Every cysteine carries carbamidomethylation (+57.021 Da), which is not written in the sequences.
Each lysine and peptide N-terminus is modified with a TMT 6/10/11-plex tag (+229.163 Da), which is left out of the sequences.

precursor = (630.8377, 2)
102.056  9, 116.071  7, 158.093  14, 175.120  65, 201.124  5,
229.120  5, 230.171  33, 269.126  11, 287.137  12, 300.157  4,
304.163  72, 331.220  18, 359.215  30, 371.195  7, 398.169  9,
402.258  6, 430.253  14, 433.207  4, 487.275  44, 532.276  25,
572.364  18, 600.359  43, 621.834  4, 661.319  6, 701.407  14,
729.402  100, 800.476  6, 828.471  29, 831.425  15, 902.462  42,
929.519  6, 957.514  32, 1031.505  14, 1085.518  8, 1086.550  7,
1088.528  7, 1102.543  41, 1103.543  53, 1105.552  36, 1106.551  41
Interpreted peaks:
y1+	175.120
y2+	304.163
y3+	433.207
y4+	532.276
y5+	661.319
y7+	831.425
y8+	902.462
b1+	359.215
b2+	430.253
b3+	487.275
b4+	600.359
b5+	729.402
b6+	828.471
b7+	957.514
b8+	1086.550
y1-NH3+	158.093
y2-NH3+	287.137
a1+	331.220
a2+	402.258
a4+	572.364
a5+	701.407
a6+	800.476
a7+	929.519
parent-H2O++	621.834
internal-EV-CO	201.124
internal-EV	229.120
internal-GIE	300.157
internal-AGIE	371.195
imm E	102.056
cleaved tag	230.171
Sequence: EAGIEVEER - 0.99
PTMs: only the fixed ones
Monoisotopic mass: 1259.6560 Da
Error: +3.8 ppm
Share of listed intensity explained: 75%
Cleavages seen: 8 of 8
Protein: D-amino-acid transaminase (Dhaf_4429, B8FVN2)
Residues: 225-233
Observed mass: 1259.661 Da

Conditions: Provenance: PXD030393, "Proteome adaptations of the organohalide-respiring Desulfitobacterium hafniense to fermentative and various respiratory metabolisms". The biological material was derived from Desulfitobacterium hafniense DCB-2. Recorded for this sample: strain: DCB-2; material: cells; extract: OFF-Gel peptide fraction; fraction: 01. Protease: trypsin. Recorded with HCD fragmentation (instrument: Orbitrap Fusion Lumos).